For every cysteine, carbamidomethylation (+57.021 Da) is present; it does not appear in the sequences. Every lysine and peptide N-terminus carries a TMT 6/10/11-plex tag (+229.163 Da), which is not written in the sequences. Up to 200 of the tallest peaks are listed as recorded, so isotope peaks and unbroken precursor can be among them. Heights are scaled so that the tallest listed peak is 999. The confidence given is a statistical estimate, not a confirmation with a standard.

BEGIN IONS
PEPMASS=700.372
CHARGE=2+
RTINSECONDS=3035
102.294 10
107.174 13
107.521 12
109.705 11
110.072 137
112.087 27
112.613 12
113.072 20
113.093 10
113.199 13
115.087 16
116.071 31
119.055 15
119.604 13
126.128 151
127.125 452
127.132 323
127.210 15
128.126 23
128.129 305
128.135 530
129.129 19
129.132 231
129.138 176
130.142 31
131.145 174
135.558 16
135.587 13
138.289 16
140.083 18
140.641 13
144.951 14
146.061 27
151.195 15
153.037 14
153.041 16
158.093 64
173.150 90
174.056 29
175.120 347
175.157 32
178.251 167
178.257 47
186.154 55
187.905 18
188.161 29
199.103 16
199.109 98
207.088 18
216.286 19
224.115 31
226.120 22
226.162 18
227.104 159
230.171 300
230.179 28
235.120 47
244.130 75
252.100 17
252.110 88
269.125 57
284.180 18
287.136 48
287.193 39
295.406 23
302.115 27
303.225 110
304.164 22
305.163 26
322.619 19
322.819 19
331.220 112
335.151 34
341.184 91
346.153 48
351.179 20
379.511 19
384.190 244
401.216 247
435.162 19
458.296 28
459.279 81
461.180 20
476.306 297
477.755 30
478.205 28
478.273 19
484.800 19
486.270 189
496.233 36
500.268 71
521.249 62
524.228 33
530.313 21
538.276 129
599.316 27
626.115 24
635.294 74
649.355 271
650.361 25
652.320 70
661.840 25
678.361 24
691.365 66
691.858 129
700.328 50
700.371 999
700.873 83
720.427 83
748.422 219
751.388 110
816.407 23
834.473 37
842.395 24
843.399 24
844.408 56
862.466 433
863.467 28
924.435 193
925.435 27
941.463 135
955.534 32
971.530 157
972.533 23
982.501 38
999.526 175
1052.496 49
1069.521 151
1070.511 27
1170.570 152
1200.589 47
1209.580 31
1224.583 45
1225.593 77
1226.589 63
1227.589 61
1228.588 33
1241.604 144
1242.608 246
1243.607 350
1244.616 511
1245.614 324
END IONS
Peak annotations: y1 175.120, y2 304.164, y3 401.216, y4 538.276, y5 652.320, y6 751.388, y7 941.463, y8 1069.521, b1 331.220, b2 459.279, b3 649.355, b4 748.422, b5 862.466, b6 999.526, b6^2+ 500.268, y1-NH3 158.093, y2-NH3 287.136, y3-NH3 384.190, y4-NH3 521.249, y5-NH3 635.294, y7-NH3 924.435, y8-NH3 1052.496, b6-NH3 982.501, a1 303.225, a4 720.427, a5 834.473, a6 971.530, p-H2O^2+ 691.365, p-NH3^2+ 691.858, p^2+ 700.371, int PE-CO 199.109, int NH-CO 224.115, int PE 227.104, int HP 235.120, int NH 252.110, int VNH 351.179, int NHPE 478.205, imm. H 110.072, imm. R-NH3 112.087, cleaved tag 230.171, tag reporter 126.128, tag reporter 127.125, tag reporter 127.132, tag reporter 128.126, tag reporter 128.129, tag reporter 128.135, tag reporter 129.129, tag reporter 129.132, tag reporter 129.138, tag reporter 130.142, tag reporter 131.145, b3 M+1 650.361, p^2+ M+1 700.873, b5 M+1 863.467, y7-NH3 M+1 925.435, a6 M+1 972.533
Possible sequences:
1. TQW(kyn)VNHPER, 90%
PTMs: oxidation to kynurenine on W3 | Elemental formula: C58[13C]4H95N18[15N]O18 | Monoisotopic mass: 1398.7207 Da | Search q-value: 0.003 | Protein: Molybdopterin oxidoreductase (Dhaf_3471, B8FQ28) | Observed mass: 1398.729 Da | Order taken from the database: none

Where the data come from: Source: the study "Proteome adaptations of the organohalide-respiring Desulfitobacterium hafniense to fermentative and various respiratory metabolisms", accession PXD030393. The origin of the sample is Desulfitobacterium hafniense DCB-2. Sample conditions: strain: DCB-2; material: cells; extract: OFF-Gel peptide fraction; fraction: 10. The protein sample was treated with trypsin for digestion. Fragment spectra were generated by HCD and measured on Orbitrap Fusion Lumos.